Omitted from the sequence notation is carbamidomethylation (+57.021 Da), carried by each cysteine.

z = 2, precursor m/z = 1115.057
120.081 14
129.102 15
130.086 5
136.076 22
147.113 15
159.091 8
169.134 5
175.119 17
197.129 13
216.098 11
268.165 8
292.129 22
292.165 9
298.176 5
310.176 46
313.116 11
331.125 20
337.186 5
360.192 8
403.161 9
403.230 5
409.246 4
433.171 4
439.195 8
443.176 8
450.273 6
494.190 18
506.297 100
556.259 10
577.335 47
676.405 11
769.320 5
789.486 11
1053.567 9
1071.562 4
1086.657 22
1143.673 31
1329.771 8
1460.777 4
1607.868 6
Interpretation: DSQYQFMWGPSILVAPVYK
Estimated probability: 99%
Chemical formula: C106H153N23O28S
Theoretical neutral mass: 2228.0976 Da
Share of listed intensity explained: 86%
Bonds covered: 14 of 18
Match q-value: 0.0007
Stretches of unproven order: D1-Q3, P10-I12
Peak labels:
120.081 14 imm. F
129.102 15 y1-H2O
130.086 5 y1-NH3
136.076 22 imm. Y
147.113 15 y1
159.091 8 imm. W
169.134 5 int. PV-CO
175.119 17 unassigned
197.129 13 int. PV
216.098 11 int. SQ
268.165 8 int. VAP
292.129 22 int. QY
292.165 9 y2-H2O
298.176 5 int. PSI
310.176 46 y2
313.116 11 b3-H2O
331.125 20 b3
337.186 5 unassigned
360.192 8 int. PVY
403.161 9 unassigned
403.230 5 unassigned
409.246 4 y3
433.171 4 unassigned
439.195 8 int. YQF
443.176 8 unassigned
450.273 6 unassigned
494.190 18 b4
506.297 100 y4
556.259 10 unassigned
577.335 47 y5
676.405 11 y6
769.320 5 b6
789.486 11 y7
1053.567 9 unassigned
1071.562 4 unassigned
1086.657 22 y10
1143.673 31 y11
1329.771 8 y12
1460.777 4 unassigned
1607.868 6 y14

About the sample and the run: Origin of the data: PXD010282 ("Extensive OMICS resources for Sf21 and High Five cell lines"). Organisms in this study: Spodoptera frugiperda and Trichoplusia ni. The proteins had been digested by trypsin. Fragment peaks have been charge-reduced to 1+ wherever their charge could be determined.